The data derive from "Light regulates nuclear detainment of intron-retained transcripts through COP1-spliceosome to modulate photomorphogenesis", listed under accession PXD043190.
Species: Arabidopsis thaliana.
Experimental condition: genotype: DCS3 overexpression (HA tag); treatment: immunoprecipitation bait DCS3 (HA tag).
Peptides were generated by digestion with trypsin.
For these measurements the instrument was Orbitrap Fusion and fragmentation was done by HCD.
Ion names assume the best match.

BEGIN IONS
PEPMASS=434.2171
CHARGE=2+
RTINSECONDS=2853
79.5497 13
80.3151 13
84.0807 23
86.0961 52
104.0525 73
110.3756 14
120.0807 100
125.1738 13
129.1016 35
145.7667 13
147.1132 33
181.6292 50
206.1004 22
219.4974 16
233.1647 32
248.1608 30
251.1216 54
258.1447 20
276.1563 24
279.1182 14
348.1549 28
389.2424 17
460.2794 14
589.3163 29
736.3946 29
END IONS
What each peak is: 147.1132 y1 +K, 276.1563 y2 +E, 389.2424 y3 +L, 460.2794 y4 +A, 589.3163 y5 +E, 736.3946 y6 +F, 279.1182 b2 +MF, 129.1016 y1-18, 258.1447 y2-18, 251.1216 a2, 348.1549 internal-FEA, 84.0807 immonium K-17, 86.0961 immonium L/I, 104.0525 immonium M, 120.0807 immonium F
Peptide call: MFEALEK, 99%
Formula: C39H62N8O12S
Calculated monoisotopic mass: 866.4208 Da
Precursor mass error: -1.3 ppm
Intensity explained: 72%
Bonds covered: 6 of 6
Measured neutral mass: 866.420 Da